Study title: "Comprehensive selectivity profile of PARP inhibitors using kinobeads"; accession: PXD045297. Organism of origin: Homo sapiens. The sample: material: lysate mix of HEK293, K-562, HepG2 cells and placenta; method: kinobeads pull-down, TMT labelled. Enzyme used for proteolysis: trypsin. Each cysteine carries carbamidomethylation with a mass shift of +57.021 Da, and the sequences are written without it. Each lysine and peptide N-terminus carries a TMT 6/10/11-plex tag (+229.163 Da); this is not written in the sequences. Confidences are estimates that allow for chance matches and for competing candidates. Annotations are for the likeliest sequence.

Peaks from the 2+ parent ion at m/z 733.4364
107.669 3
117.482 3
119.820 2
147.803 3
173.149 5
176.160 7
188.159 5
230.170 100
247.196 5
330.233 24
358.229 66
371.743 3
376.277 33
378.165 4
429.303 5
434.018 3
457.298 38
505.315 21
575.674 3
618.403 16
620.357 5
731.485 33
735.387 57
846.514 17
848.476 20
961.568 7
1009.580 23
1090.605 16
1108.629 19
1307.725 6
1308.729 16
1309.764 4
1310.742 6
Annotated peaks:
ion	m/z
cleaved tag	230.170
b1	358.229
b4	735.387
b2	457.298
y4	731.485
y1	376.277
a1	330.233
y6	1009.580
y2	505.315
b5	848.476
y7	1108.629
y5	846.514
y3	618.403
b7	1090.605
b6	961.568
a2	429.303
b3	620.357
int. VYD	378.165
Ranking:
  QVYDLLEK 99%
Mods: only the fixed ones
Elemental formula: C62[13C]8H114N12[15N]2O19
Error: -0.8 ppm
Intensity explained: 87%
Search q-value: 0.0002
Termini: one end was not made by the enzyme